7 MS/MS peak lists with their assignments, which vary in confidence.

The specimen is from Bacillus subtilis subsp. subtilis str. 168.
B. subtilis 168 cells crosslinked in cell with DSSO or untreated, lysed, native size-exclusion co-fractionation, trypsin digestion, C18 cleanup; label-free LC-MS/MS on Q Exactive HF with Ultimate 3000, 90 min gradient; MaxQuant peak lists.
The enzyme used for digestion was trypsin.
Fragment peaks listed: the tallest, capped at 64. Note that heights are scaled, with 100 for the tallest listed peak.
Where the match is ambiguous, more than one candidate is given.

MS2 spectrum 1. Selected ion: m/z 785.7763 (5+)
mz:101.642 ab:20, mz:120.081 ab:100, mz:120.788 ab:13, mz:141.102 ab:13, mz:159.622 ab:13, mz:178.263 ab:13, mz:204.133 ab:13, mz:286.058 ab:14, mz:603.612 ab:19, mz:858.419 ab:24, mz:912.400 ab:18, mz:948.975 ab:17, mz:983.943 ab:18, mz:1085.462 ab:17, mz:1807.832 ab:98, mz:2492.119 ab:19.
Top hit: GAQTASHMIKPDLFFALDASPANDM[Oxidation]SGDKNEFGQLGK
Confidence: 50%
Runners-up: GAQTASHM[Oxidation]IKPDLFFALDASPANDMSGDKNEFGQLGK (10%)
Interpreted peaks for the leading candidate:
mz:101.642 ab:20 unassigned, mz:120.081 ab:100 Imm-F, mz:120.788 ab:13 unassigned, mz:141.102 ab:13 unassigned, mz:159.622 ab:13 unassigned, mz:178.263 ab:13 unassigned, mz:204.133 ab:13 y2+, mz:286.058 ab:14 unassigned, mz:603.612 ab:19 unassigned, mz:858.419 ab:24 b16++, mz:912.400 ab:18 y17++, mz:948.975 ab:17 unassigned, mz:983.943 ab:18 unassigned, mz:1085.462 ab:17 unassigned, mz:1807.832 ab:98 unassigned, mz:2492.119 ab:19 unassigned.

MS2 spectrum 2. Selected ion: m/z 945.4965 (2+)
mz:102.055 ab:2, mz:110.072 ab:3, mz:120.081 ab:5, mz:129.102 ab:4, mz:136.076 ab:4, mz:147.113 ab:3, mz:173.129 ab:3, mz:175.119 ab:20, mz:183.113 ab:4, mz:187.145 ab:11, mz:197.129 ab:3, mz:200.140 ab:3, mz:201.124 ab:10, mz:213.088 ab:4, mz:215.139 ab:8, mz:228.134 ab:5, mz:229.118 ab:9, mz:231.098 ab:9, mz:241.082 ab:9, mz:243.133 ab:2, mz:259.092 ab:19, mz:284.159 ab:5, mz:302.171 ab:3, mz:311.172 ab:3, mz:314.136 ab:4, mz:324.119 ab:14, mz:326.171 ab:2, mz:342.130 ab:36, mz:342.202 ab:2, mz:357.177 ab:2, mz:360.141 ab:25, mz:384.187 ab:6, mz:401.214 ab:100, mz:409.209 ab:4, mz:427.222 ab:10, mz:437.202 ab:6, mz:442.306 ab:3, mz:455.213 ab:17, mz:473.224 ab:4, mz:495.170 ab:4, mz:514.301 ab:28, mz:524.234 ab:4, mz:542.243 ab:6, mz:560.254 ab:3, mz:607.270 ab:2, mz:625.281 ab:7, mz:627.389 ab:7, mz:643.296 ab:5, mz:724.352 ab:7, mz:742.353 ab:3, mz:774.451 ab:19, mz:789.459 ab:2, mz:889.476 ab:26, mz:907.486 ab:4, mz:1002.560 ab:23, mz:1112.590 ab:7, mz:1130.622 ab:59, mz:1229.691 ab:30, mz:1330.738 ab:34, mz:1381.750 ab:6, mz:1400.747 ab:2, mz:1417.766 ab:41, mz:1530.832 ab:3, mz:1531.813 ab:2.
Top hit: EETLSTVQLDFLLPER
Confidence: 99%
Interpreted peaks:
mz:102.055 ab:2 a1+, mz:110.072 ab:3 unassigned, mz:120.081 ab:5 Imm-F, mz:129.102 ab:4 unassigned, mz:136.076 ab:4 unassigned, mz:147.113 ab:3 unassigned, mz:173.129 ab:3 internal LS-CO, mz:175.119 ab:20 y1+, mz:183.113 ab:4 internal LS-H2O, mz:187.145 ab:11 internal TL-CO, mz:197.129 ab:3 internal TL-H2O, mz:200.140 ab:3 internal VQ-CO, mz:201.124 ab:10 internal LS, mz:213.088 ab:4 unassigned, mz:215.139 ab:8 internal TL, mz:228.134 ab:5 internal VQ, mz:229.118 ab:9 internal LD, mz:231.098 ab:9 a2+, mz:241.082 ab:9 b2-H2O+, mz:243.133 ab:2 unassigned, mz:259.092 ab:19 b2+, mz:284.159 ab:5 internal TLS-H2O, mz:302.171 ab:3 internal TLS, mz:311.172 ab:3 unassigned, mz:314.136 ab:4 unassigned, mz:324.119 ab:14 unassigned, mz:326.171 ab:2 unassigned, mz:342.130 ab:36 b3-H2O+, mz:342.202 ab:2 unassigned, mz:357.177 ab:2 internal QLD, mz:360.141 ab:25 b3+, mz:384.187 ab:6 y3-NH3+, mz:401.214 ab:100 y3+, mz:409.209 ab:4 unassigned, mz:427.222 ab:10 unassigned, mz:437.202 ab:6 unassigned, mz:442.306 ab:3 unassigned, mz:455.213 ab:17 b4-H2O+, mz:473.224 ab:4 b4+, mz:495.170 ab:4 unassigned, mz:514.301 ab:28 y4+, mz:524.234 ab:4 unassigned, mz:542.243 ab:6 b5-H2O+, mz:560.254 ab:3 b5+, mz:607.270 ab:2 unassigned, mz:625.281 ab:7 unassigned, mz:627.389 ab:7 unassigned, mz:643.296 ab:5 b6-H2O+, mz:724.352 ab:7 unassigned, mz:742.353 ab:3 unassigned, mz:774.451 ab:19 y6+, mz:789.459 ab:2 unassigned, mz:889.476 ab:26 y7+, mz:907.486 ab:4 unassigned, mz:1002.560 ab:23 y8+, mz:1112.590 ab:7 unassigned, mz:1130.622 ab:59 y9+, mz:1229.691 ab:30 y10+, mz:1330.738 ab:34 y11+, mz:1381.750 ab:6 unassigned, mz:1400.747 ab:2 y12-NH3+, mz:1417.766 ab:41 y12+, mz:1530.832 ab:3 unassigned, mz:1531.813 ab:2 unassigned.

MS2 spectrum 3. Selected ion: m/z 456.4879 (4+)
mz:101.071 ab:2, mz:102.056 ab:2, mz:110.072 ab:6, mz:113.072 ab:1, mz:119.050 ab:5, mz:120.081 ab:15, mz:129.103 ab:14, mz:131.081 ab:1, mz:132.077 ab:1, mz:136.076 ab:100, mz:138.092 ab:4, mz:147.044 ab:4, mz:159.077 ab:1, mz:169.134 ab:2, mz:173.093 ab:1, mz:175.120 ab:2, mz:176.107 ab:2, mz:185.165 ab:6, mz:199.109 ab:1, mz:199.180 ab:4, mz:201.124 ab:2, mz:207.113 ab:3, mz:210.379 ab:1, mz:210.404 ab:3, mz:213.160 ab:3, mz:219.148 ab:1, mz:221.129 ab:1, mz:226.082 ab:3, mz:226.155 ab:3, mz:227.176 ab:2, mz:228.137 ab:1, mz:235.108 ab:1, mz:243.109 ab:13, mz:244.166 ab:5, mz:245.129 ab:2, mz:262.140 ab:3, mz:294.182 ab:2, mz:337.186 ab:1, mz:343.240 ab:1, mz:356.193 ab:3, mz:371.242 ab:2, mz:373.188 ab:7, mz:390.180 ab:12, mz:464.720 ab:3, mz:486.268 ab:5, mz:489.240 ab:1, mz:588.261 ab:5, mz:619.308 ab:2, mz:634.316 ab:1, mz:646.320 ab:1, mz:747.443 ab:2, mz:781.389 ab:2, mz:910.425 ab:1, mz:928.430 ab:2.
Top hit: RTDLIQSVEFSDREK
Confidence: 90%
Interpreted peaks:
mz:101.071 ab:2 Imm-Q, mz:102.056 ab:2 Imm-E, mz:110.072 ab:6 unassigned, mz:113.072 ab:1 unassigned, mz:119.050 ab:5 unassigned, mz:120.081 ab:15 Imm-F, mz:129.103 ab:14 y1-H2O+, mz:131.081 ab:1 unassigned, mz:132.077 ab:1 unassigned, mz:136.076 ab:100 unassigned, mz:138.092 ab:4 unassigned, mz:147.044 ab:4 unassigned, mz:159.077 ab:1 unassigned, mz:169.134 ab:2 unassigned, mz:173.093 ab:1 unassigned, mz:175.120 ab:2 unassigned, mz:176.107 ab:2 unassigned, mz:185.165 ab:6 unassigned, mz:199.109 ab:1 unassigned, mz:199.180 ab:4 unassigned, mz:201.124 ab:2 unassigned, mz:207.113 ab:3 unassigned, mz:210.379 ab:1 unassigned, mz:210.404 ab:3 unassigned, mz:213.160 ab:3 unassigned, mz:219.148 ab:1 unassigned, mz:221.129 ab:1 unassigned, mz:226.082 ab:3 unassigned, mz:226.155 ab:3 unassigned, mz:227.176 ab:2 unassigned, mz:228.137 ab:1 unassigned, mz:235.108 ab:1 unassigned, mz:243.109 ab:13 unassigned, mz:244.166 ab:5 unassigned, mz:245.129 ab:2 unassigned, mz:262.140 ab:3 unassigned, mz:294.182 ab:2 unassigned, mz:337.186 ab:1 unassigned, mz:343.240 ab:1 unassigned, mz:356.193 ab:3 unassigned, mz:371.242 ab:2 unassigned, mz:373.188 ab:7 b3+, mz:390.180 ab:12 unassigned, mz:464.720 ab:3 unassigned, mz:486.268 ab:5 b4+, mz:489.240 ab:1 unassigned, mz:588.261 ab:5 unassigned, mz:619.308 ab:2 unassigned, mz:634.316 ab:1 y5+, mz:646.320 ab:1 unassigned, mz:747.443 ab:2 unassigned, mz:781.389 ab:2 y6+, mz:910.425 ab:1 y7+, mz:928.430 ab:2 unassigned.

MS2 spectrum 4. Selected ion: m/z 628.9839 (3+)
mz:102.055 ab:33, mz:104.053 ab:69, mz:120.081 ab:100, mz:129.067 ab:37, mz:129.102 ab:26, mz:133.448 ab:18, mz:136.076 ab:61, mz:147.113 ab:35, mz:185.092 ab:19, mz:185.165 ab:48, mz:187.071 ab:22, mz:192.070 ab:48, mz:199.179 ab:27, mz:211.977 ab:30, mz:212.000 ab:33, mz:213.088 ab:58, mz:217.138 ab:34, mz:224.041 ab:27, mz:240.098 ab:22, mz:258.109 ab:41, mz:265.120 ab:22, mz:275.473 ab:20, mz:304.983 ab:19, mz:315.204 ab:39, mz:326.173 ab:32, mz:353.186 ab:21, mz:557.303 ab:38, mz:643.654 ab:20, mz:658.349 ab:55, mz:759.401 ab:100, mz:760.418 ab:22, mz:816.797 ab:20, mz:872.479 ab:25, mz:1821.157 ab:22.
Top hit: EQLPDIGEMITTANGPAK
Confidence: 90%
Interpreted peaks:
mz:102.055 ab:33 a1+, mz:104.053 ab:69 Imm-M, mz:120.081 ab:100 unassigned, mz:129.067 ab:37 unassigned, mz:129.102 ab:26 y1-H2O+, mz:133.448 ab:18 unassigned, mz:136.076 ab:61 unassigned, mz:147.113 ab:35 y1+, mz:185.092 ab:19 unassigned, mz:185.165 ab:48 unassigned, mz:187.071 ab:22 unassigned, mz:192.070 ab:48 unassigned, mz:199.179 ab:27 unassigned, mz:211.977 ab:30 unassigned, mz:212.000 ab:33 unassigned, mz:213.088 ab:58 unassigned, mz:217.138 ab:34 unassigned, mz:224.041 ab:27 unassigned, mz:240.098 ab:22 b2-H2O+, mz:258.109 ab:41 b2+, mz:265.120 ab:22 unassigned, mz:275.473 ab:20 unassigned, mz:304.983 ab:19 unassigned, mz:315.204 ab:39 y3+, mz:326.173 ab:32 internal LPD, mz:353.186 ab:21 b3-H2O+, mz:557.303 ab:38 y6+, mz:643.654 ab:20 unassigned, mz:658.349 ab:55 y7+, mz:759.401 ab:100 y8+, mz:760.418 ab:22 unassigned, mz:816.797 ab:20 unassigned, mz:872.479 ab:25 y9+, mz:1821.157 ab:22 unassigned.

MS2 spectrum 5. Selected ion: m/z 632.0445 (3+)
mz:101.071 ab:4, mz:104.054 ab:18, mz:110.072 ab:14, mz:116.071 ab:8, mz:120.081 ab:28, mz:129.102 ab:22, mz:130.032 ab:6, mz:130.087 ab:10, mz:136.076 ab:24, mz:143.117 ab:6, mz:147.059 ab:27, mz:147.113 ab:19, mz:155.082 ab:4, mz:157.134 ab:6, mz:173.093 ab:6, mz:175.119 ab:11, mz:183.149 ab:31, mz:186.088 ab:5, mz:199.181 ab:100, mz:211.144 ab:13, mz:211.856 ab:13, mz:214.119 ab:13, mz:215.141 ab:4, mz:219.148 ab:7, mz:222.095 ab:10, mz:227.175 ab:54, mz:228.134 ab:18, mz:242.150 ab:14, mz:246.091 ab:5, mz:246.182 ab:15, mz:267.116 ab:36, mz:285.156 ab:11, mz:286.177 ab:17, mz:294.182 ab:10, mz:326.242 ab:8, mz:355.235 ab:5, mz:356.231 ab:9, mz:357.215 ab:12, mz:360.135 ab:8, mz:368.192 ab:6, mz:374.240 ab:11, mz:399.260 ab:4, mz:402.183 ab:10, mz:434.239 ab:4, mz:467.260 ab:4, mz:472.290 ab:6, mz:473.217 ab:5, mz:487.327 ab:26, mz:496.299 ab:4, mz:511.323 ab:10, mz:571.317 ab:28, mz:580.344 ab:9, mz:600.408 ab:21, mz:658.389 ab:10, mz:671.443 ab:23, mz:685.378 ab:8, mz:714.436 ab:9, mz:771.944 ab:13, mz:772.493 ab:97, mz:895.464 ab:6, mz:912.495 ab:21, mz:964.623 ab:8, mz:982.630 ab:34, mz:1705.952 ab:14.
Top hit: LIVNAC[+71.0371]INPLTALLQVK
Confidence: 90%
Interpreted peaks:
mz:101.071 ab:4 Imm-Q, mz:104.054 ab:18 unassigned, mz:110.072 ab:14 unassigned, mz:116.071 ab:8 unassigned, mz:120.081 ab:28 unassigned, mz:129.102 ab:22 y1-H2O+, mz:130.032 ab:6 unassigned, mz:130.087 ab:10 y1-NH3+, mz:136.076 ab:24 unassigned, mz:143.117 ab:6 unassigned, mz:147.059 ab:27 unassigned, mz:147.113 ab:19 y1+, mz:155.082 ab:4 internal TA-H2O, mz:157.134 ab:6 unassigned, mz:173.093 ab:6 internal TA, mz:175.119 ab:11 unassigned, mz:183.149 ab:31 internal PL-CO, mz:186.088 ab:5 internal NA, mz:199.181 ab:100 a2+, mz:211.144 ab:13 internal PL, mz:211.856 ab:13 unassigned, mz:214.119 ab:13 internal VN, mz:215.141 ab:4 internal LT, mz:219.148 ab:7 unassigned, mz:222.095 ab:10 unassigned, mz:227.175 ab:54 b2+, mz:228.134 ab:18 internal IN, mz:242.150 ab:14 internal LQ, mz:246.091 ab:5 internal AC[+71.0371], mz:246.182 ab:15 y2+, mz:267.116 ab:36 unassigned, mz:285.156 ab:11 internal VNA, mz:286.177 ab:17 internal LTA, mz:294.182 ab:10 unassigned, mz:326.242 ab:8 b3+, mz:355.235 ab:5 internal LLQ, mz:356.231 ab:9 y3-H2O+, mz:357.215 ab:12 y3-NH3+, mz:360.135 ab:8 internal NAC[+71.0371], mz:368.192 ab:6 unassigned, mz:374.240 ab:11 y3+, mz:399.260 ab:4 internal LTAL, mz:402.183 ab:10 internal C[+71.0371]IN, mz:434.239 ab:4 unassigned, mz:467.260 ab:4 unassigned, mz:472.290 ab:6 unassigned, mz:473.217 ab:5 internal NAC[+71.0371]I, mz:487.327 ab:26 y4+, mz:496.299 ab:4 unassigned, mz:511.323 ab:10 b5+, mz:571.317 ab:28 unassigned, mz:580.344 ab:9 unassigned, mz:600.408 ab:21 y5+, mz:658.389 ab:10 unassigned, mz:671.443 ab:23 y6+, mz:685.378 ab:8 b6+, mz:714.436 ab:9 unassigned, mz:771.944 ab:13 unassigned, mz:772.493 ab:97 y7+, mz:895.464 ab:6 b8-NH3+, mz:912.495 ab:21 b8+, mz:964.623 ab:8 y9-H2O+, mz:982.630 ab:34 y9+, mz:1705.952 ab:14 unassigned.

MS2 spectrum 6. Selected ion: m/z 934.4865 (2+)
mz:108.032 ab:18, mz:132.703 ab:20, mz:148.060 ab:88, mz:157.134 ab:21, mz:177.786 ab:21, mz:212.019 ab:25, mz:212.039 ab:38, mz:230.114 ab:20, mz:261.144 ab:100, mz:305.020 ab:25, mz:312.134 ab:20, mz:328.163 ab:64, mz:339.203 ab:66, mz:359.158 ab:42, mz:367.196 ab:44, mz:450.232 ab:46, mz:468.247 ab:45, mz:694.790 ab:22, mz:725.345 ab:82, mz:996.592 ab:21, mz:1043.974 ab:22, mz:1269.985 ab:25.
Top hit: [Gln->pyro-Glu]-QAAITQEITEIVGGAAALE
Confidence: 90%
Interpreted peaks:
mz:108.032 ab:18 unassigned, mz:132.703 ab:20 unassigned, mz:148.060 ab:88 y1+, mz:157.134 ab:21 unassigned, mz:177.786 ab:21 unassigned, mz:212.019 ab:25 unassigned, mz:212.039 ab:38 unassigned, mz:230.114 ab:20 internal TQ, mz:261.144 ab:100 y2+, mz:305.020 ab:25 unassigned, mz:312.134 ab:20 unassigned, mz:328.163 ab:64 unassigned, mz:339.203 ab:66 a4+, mz:359.158 ab:42 unassigned, mz:367.196 ab:44 b4+, mz:450.232 ab:46 b5-H2O+, mz:468.247 ab:45 b5+, mz:694.790 ab:22 unassigned, mz:725.345 ab:82 b7+, mz:996.592 ab:21 unassigned, mz:1043.974 ab:22 unassigned, mz:1269.985 ab:25 unassigned.

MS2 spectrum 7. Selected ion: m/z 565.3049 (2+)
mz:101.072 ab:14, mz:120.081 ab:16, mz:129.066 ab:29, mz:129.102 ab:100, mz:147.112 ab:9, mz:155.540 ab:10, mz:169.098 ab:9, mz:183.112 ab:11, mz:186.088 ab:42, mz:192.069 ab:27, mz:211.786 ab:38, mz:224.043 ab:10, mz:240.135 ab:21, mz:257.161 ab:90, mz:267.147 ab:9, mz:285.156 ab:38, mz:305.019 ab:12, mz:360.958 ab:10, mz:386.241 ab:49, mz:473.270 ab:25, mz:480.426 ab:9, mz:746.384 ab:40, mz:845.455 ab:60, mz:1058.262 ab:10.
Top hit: GAGVVC[+71.0371]VSPAAK
Confidence: 90%
Interpreted peaks:
mz:101.072 ab:14 a2+, mz:120.081 ab:16 unassigned, mz:129.066 ab:29 b2+, mz:129.102 ab:100 y1-H2O+, mz:147.112 ab:9 y1+, mz:155.540 ab:10 unassigned, mz:169.098 ab:9 internal PA, mz:183.112 ab:11 unassigned, mz:186.088 ab:42 b3+, mz:192.069 ab:27 unassigned, mz:211.786 ab:38 unassigned, mz:224.043 ab:10 unassigned, mz:240.135 ab:21 internal PAA, mz:257.161 ab:90 a4+, mz:267.147 ab:9 b4-H2O+, mz:285.156 ab:38 b4+, mz:305.019 ab:12 unassigned, mz:360.958 ab:10 unassigned, mz:386.241 ab:49 y4+, mz:473.270 ab:25 y5+, mz:480.426 ab:9 unassigned, mz:746.384 ab:40 y7+, mz:845.455 ab:60 y8+, mz:1058.262 ab:10 unassigned.